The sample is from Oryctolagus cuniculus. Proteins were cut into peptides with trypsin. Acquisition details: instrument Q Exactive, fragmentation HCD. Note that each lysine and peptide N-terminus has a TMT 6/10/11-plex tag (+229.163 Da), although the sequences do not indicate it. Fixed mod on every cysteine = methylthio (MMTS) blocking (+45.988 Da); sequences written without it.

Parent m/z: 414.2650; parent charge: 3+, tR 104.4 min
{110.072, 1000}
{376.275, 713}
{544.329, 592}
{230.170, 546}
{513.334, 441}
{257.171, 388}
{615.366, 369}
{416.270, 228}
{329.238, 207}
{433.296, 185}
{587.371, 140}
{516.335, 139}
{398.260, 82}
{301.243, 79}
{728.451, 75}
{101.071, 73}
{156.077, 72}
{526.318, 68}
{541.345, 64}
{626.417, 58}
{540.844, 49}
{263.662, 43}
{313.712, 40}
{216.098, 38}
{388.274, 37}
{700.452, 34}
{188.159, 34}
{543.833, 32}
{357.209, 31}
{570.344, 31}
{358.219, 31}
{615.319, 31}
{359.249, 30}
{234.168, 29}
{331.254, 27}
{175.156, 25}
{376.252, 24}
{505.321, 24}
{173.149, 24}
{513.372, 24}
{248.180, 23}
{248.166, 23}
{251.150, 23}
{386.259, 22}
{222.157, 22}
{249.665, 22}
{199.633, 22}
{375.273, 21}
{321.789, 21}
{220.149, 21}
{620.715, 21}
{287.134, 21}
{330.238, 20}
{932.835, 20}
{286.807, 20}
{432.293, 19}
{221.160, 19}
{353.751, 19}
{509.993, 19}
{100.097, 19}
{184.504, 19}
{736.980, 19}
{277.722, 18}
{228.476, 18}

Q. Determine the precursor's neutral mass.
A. First m/z − 1.00728, then × 3: 1239.773 Da.

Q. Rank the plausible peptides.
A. VSQALHK (98%)

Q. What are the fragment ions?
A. 101.071 is imm Q; 110.072 is imm H; 216.098 is internal SQ; 230.170 is cleaved tag; 251.150 is internal LH; 257.171 is y2++; 287.134 is internal SQA; 301.243 is a1; 313.712 is y3++; 329.238 is b1; 359.249 is y1-NH3; 376.275 is y1; 388.274 is a2; 398.260 is b2-H2O; 416.270 is b2; 513.334 is y2; 516.335 is a3; 526.318 is b3-H2O; 544.329 is b3; 587.371 is a4; 615.366 is b4; 626.417 is y3; 700.452 is a5; 728.451 is b5

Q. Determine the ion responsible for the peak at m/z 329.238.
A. m/z 329.238 = b1; the first residue (V), charge 1+.

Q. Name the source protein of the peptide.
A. Serpin family A member 1 (SERPINA1, G1TFV7), residues 393 to 399; it is shared, with other genes numbering 3.